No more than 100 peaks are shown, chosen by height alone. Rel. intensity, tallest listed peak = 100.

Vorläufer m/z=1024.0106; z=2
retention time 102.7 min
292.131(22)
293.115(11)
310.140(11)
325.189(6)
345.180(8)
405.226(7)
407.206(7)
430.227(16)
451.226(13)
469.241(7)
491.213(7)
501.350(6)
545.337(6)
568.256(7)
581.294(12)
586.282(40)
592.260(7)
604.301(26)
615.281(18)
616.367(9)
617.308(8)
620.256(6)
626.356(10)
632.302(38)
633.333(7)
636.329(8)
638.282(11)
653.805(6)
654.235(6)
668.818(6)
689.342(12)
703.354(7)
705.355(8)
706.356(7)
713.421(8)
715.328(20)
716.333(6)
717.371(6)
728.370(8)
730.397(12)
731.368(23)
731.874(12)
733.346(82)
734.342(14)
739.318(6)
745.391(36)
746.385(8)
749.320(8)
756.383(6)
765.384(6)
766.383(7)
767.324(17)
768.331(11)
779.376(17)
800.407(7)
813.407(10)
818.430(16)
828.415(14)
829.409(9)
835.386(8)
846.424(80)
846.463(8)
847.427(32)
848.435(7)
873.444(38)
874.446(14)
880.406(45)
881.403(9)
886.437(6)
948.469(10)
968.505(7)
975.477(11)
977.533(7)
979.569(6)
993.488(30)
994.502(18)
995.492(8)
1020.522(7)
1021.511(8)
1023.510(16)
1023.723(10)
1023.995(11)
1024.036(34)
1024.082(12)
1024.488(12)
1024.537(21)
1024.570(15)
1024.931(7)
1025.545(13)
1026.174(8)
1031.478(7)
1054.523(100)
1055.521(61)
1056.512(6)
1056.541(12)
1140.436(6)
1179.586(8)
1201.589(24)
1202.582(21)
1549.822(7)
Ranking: {"ELIDDFIFPASNVYLQY": 0.90}
Modifications: none
Elemental formula: C98H139N19O29
Matched intensity: 43%
Bond coverage: 6 of 16
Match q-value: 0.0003
Neutral mass: 2046.007 Da
Matched peaks:
- 1054.523: y_9
- 733.346: b_6
- 846.424: b_7
- 1055.521: y_9 isotope
- 586.282: b_5
- 632.302: int(PASNVY)
- 847.427: b_7 isotope
- 993.488: b_8
- 1201.589: y_10
- 292.131: y_2-H2O
- 1202.582: y_10 isotope
- 715.328: b_6-H2O
- 818.430: a_7
- 828.415: b_7-H2O
- 310.140: y_2
- 293.115: y_2-NH3
- 975.477: b_8-H2O
- 491.213: int(IDDF)
- 469.241: int(PASNV)
- 568.256: b_5-H2O
- 848.435: b_7 2nd isotope
- 886.437: y_7
- 716.333: b_6-H2O isotope

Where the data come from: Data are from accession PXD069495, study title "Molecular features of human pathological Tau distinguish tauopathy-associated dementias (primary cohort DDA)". Organism(s): Homo sapiens. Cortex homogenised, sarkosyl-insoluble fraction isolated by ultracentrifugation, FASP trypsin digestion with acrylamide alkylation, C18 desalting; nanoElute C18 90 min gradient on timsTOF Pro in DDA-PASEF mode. The sample: material: cerebral cortex; clinical group: chronic traumatic encephalopathy; extract: sarkosyl-insoluble fraction. Cleavage enzyme: trypsin. MS/MS acquired on timsTOF Pro.